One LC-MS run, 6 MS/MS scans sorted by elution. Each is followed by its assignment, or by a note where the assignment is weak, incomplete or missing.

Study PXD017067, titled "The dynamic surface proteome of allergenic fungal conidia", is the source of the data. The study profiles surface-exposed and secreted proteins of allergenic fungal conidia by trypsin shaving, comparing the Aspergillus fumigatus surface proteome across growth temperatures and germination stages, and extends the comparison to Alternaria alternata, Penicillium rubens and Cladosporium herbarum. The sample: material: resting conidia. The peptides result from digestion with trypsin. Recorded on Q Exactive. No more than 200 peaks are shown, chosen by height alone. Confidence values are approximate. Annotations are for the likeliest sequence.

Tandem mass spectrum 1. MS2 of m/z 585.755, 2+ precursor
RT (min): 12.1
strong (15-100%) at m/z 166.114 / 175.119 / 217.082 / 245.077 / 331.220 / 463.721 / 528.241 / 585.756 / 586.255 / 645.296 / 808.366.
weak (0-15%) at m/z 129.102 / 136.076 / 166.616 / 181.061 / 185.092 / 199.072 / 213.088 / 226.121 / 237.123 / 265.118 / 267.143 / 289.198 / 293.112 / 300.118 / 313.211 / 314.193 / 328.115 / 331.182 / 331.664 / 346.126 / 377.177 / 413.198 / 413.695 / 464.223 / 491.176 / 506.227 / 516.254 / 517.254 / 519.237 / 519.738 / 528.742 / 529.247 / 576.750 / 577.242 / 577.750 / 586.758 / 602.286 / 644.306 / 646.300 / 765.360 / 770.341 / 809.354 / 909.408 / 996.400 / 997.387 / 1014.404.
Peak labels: none made
Assignment: not identified

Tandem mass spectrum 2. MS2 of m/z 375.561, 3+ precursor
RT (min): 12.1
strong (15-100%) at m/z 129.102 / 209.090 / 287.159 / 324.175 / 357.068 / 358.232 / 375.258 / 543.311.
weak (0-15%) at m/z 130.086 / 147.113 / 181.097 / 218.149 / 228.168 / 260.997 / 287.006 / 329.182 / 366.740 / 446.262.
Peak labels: 147.113: y(1) +K | 218.149: y(2) +A | 446.262: y(4) +VE | 543.311: y(5) +P | 129.102: y(1)-H2O | 130.086: y(1)-NH3 | 329.182: y(3)-H2O | 209.090: b(2)-H2O
Assignment: EPVKKPVEAK
Assignment confidence: 90%
Theoretical neutral mass: 1123.6601 Da; Intensity explained: 48%

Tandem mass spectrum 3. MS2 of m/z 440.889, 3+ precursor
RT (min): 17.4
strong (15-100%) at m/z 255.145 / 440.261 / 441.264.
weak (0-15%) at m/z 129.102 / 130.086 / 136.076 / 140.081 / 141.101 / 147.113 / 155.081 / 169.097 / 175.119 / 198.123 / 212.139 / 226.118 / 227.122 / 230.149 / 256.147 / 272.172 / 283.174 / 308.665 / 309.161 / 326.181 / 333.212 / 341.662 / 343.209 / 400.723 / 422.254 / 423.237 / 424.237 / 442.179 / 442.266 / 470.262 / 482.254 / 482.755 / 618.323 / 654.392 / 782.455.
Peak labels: 175.119: y(1) +R | 272.172: y(2) +P | 400.723: y(7)²⁺ | 482.254: y(8)²⁺ +Y | 255.145: y(2)-NH3 | 136.076: immonium Y | 256.147: y(2)-NH3 M+1 | 482.755: y(8)²⁺ M+1
Assignment: EDIYVRGSEPR
Assignment confidence: 70%

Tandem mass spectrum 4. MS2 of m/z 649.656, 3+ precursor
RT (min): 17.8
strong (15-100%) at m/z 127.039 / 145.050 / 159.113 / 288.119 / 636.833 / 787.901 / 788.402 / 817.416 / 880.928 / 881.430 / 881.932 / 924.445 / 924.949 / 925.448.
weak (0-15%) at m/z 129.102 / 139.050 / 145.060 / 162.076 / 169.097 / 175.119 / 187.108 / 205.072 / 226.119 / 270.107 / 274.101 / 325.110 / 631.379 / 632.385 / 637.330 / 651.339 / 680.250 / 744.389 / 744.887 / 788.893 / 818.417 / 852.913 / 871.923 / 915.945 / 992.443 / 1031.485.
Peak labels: 175.119: y(1) +R | 817.416: y(9) | 636.833: y(13)²⁺ | 787.901: y(16)²⁺ +SNT | 880.928: y(18)²⁺ +GE | 924.445: y(19)²⁺ +S | 187.108: b(2) +VS | 871.923: y(18)-H2O²⁺ | 169.097: b(2)-H2O | 226.119: b(3)-H2O | 159.113: a(2) | 145.060: internal SG | 274.101: internal SGE | 637.330: y(13)²⁺ M+1 | 788.402: y(16)²⁺ M+1 | 818.417: y(9) M+1 | 881.430: y(18)²⁺ M+1 | 881.932: y(18)²⁺ M+2 | 924.949: y(19)²⁺ M+1 | 925.448: y(19)²⁺ M+2
Assignment: VSGESNTALRDPATAGSSAR
Assignment confidence: 90%
Theoretical neutral mass: 1945.9453 Da; Intensity explained: 69%

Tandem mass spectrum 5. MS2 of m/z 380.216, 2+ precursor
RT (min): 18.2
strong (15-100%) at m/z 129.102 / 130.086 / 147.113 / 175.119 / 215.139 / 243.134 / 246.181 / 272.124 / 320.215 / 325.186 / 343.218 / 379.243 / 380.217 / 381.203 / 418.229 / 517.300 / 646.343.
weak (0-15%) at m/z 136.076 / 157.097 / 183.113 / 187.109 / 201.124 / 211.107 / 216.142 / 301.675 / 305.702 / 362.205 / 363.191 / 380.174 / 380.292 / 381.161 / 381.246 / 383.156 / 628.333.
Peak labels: 147.113: y(1) +K | 246.181: y(2) +V | 418.229: y(4) +GD | 517.300: y(5) +V | 646.343: y(6) +E | 243.134: b(2) +IE | 129.102: y(1)-H2O | 130.086: y(1)-NH3 | 628.333: y(6)-H2O | 215.139: a(2) | 380.217: prec²⁺ | 157.097: internal VG | 272.124: internal VGD | 216.142: a(2) M+1
Assignment: IEVGDVK
Assignment confidence: 99%
Theoretical neutral mass: 758.4174 Da; Intensity explained: 66%

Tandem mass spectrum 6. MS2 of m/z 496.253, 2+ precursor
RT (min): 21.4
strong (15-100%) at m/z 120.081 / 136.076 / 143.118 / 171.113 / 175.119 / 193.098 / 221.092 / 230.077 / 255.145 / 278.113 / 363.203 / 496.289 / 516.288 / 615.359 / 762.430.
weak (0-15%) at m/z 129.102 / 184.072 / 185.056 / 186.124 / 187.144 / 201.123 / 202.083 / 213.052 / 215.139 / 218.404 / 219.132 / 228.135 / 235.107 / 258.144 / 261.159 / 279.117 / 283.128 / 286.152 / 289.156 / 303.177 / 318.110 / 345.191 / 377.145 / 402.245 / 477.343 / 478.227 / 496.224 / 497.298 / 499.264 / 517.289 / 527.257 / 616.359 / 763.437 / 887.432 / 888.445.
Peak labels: 175.119: y(1) +R | 303.177: y(2) +Q | 402.245: y(3) +V | 516.288: y(4) +N | 615.359: y(5) +V | 762.430: y(6) +F | 230.077: b(2) +ND | 377.145: b(3) +F | 286.152: y(2)-NH3 | 499.264: y(4)-NH3 | 213.052: b(2)-NH3 | 202.083: a(2) | 120.081: immonium F | 517.289: y(4) M+1 | 616.359: y(5) M+1 | 763.437: y(6) M+1
Assignment: NDFVNVQR
Assignment confidence: 99%
Theoretical neutral mass: 990.4883 Da; Intensity explained: 30%